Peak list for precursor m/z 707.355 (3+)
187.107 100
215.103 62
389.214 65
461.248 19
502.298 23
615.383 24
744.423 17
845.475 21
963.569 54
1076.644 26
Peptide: DVATATKDAAAEMTELLNQK
Chance of being right: 90%
Modifications: none; Matched intensity: 76%; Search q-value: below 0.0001; Residues whose order the peaks leave open: D1-V2, A3-M13, N18-K20
Assigned peaks: 389.214 = y(3), 502.298 = y(4), 615.383 = y(5), 744.423 = y(6), 845.475 = y(7), 215.103 = b(2), 187.107 = a(2)

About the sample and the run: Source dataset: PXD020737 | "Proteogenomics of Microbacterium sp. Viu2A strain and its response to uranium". Biological source: Microbacterium sp. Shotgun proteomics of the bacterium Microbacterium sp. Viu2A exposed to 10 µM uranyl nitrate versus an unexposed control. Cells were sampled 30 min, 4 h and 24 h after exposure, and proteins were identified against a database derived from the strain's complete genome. Conditions of this sample: strain: Viu2A. The proteins were cleaved with trypsin. The peptides were measured on Q Exactive HF.